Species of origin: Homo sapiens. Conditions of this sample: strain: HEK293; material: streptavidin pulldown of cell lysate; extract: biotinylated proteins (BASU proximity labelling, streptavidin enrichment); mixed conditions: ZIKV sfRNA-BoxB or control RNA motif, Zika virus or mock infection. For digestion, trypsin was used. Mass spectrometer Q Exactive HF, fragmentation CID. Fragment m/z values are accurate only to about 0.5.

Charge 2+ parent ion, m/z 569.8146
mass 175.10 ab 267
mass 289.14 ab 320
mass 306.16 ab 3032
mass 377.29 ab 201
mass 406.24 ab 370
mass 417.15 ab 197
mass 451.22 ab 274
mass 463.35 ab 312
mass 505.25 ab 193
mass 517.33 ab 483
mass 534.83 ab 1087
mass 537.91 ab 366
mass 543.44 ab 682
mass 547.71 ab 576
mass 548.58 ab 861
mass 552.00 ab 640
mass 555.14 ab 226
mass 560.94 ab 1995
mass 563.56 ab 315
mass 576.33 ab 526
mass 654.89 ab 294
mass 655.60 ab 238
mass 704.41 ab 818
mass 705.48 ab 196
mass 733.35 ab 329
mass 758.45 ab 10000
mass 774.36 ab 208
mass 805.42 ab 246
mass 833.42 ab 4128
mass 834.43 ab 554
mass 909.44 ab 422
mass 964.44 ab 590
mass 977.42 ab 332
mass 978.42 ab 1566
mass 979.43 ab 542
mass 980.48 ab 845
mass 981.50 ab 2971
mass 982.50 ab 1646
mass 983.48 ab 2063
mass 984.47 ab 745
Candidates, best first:
- (+304.21)-TGIQEMR: 99%
PTMs: a TMTpro tag on the N-terminus; Theoretical neutral mass: 1137.6137 Da; Precursor mass error: +0.8 ppm; Intensity explained: 33%; Bond coverage: 6 of 6; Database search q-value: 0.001; Source protein: Splicing factor 3B subunit 2 (SF3B2, Q13435); Position in protein: 531-537; Precursor neutral mass: 1137.615 Da; Residues whose order the peaks leave open: none
Fragment ions: 175.10 = y1, 289.14 = y2-17, 306.16 = y2, 406.24 = b1, 417.15 = y3-18, 463.35 = b2, 560.94 = prec-18^2+, 576.33 = b3, 704.41 = b4, 705.48 = b4 M+1, 733.35 = y6, 805.42 = a5, 833.42 = b5, 834.43 = b5 M+1, 964.44 = b6